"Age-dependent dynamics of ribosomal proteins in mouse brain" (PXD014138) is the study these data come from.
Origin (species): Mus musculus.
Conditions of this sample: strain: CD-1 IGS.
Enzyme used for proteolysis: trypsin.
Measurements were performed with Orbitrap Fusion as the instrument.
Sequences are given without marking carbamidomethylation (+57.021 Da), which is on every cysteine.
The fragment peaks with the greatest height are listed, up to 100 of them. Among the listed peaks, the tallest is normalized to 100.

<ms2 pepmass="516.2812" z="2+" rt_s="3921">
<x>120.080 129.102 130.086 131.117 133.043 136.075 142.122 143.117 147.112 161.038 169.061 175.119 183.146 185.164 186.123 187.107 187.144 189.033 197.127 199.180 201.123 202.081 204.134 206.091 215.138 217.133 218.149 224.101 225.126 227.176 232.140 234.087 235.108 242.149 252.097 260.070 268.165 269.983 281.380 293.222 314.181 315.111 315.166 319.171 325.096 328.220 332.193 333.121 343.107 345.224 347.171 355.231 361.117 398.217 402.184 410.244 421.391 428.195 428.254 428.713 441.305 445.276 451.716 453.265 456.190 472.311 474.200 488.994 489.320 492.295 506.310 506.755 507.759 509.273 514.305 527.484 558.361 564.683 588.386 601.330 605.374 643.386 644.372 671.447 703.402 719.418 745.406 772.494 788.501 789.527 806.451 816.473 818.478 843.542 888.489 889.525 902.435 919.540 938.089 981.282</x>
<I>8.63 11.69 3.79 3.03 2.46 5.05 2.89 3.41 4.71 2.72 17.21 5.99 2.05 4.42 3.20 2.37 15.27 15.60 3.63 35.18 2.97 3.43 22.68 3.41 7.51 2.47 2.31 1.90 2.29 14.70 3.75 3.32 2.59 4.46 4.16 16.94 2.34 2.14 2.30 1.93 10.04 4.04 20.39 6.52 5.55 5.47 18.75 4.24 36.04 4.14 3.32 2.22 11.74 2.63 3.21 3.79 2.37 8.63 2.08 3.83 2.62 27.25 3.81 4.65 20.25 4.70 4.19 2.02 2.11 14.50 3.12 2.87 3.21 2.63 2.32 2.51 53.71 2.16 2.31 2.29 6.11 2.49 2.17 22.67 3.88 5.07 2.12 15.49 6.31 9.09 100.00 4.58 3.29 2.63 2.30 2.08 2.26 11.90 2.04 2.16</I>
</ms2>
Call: [+27.9949]-CATILLQGK
Confidence in the match: 0.90
Other candidates: n/a
Modifications: formylation on the N-terminus
Chemical formula: C44H78N12O14S
Monoisotopic mass: 1030.5481 Da
Error: -0.3 ppm
Share of listed intensity explained: 43%
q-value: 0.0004
Taxon: Mus musculus
Explained peaks:
| m/z | ion |
|---|---|
| 147.112 | y(1) |
| 204.134 | y(2) |
| 332.193 | y(3) |
| 445.276 | y(4) |
| 558.361 | y(5) |
| 671.447 | y(6) |
| 772.494 | y(7) |
| 189.033 | b(1) |
| 260.070 | b(2) |
| 361.117 | b(3) |
| 474.200 | b(4) |
| 129.102 | y(1)-H2O |
| 130.086 | y(1)-NH3 |
| 186.123 | y(2)-H2O |
| 187.107 | y(2)-NH3 |
| 314.181 | y(3)-H2O |
| 315.166 | y(3)-NH3 |
| 428.254 | y(4)-NH3 |
| 343.107 | b(3)-H2O |
| 456.190 | b(4)-H2O |
| 161.038 | a(1) |
| 333.121 | a(3) |
| 328.220 | int(TIL) |
| 355.231 | int(LLQ) |
| 441.305 | int(TILL) |
| 133.043 | immonium C(cam) |